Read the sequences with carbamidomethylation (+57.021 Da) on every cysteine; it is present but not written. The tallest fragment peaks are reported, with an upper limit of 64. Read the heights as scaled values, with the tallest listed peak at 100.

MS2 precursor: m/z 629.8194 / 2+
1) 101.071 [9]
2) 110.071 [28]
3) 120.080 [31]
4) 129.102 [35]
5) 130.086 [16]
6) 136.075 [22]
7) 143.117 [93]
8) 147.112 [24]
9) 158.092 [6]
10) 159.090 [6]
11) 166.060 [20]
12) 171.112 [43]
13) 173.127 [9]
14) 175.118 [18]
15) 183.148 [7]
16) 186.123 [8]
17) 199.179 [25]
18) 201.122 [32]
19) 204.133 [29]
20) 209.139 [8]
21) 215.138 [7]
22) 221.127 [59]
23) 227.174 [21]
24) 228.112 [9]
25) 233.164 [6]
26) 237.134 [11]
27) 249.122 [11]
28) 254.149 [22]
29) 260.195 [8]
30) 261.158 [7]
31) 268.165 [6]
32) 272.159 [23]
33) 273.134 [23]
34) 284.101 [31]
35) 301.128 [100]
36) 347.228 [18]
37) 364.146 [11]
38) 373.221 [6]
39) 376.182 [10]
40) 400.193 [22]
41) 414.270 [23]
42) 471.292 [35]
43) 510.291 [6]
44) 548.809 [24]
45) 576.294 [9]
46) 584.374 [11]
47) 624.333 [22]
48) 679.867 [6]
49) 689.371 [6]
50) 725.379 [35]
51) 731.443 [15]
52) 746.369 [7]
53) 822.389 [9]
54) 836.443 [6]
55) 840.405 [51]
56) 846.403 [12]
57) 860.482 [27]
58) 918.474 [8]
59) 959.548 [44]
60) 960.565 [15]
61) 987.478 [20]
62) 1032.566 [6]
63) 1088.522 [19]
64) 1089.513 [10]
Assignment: GITFDTGGYSLK
Conf.: 0.99
Other possibilities: none close
Modifications: none; Molecular formula: C57H87N13O19; Calculated monoisotopic mass: 1257.6241 Da; Explained intensity: 39%; Cleavages seen: 9 of 11
Annotated peaks: 143.12 a2, 840.41 y8, 171.11 b2, 725.38 y7, 129.10 y1-H2O, 120.08 Imm-F, 147.11 y1, 272.16 b3, 254.15 b3-H2O, 624.33 y6, 136.08 Imm-Y, 987.48 y9, 1088.52 y10, 347.23 y3, 130.09 y1-NH3, 364.15 internal TFD, 822.39 y8-H2O, 260.20 y2, 510.29 y4
Probable co-eluting peptide: YHVEFLGPLGK (2+, m/z 630.34): 204.13 y2, 301.13 b2, 400.19 b3, 414.27 y4, 471.29 y5, 584.37 y6, 731.44 y7, 860.48 y8, 959.55 y9

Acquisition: For digestion, trypsin was used. MS/MS acquired on Q Exactive HF-X.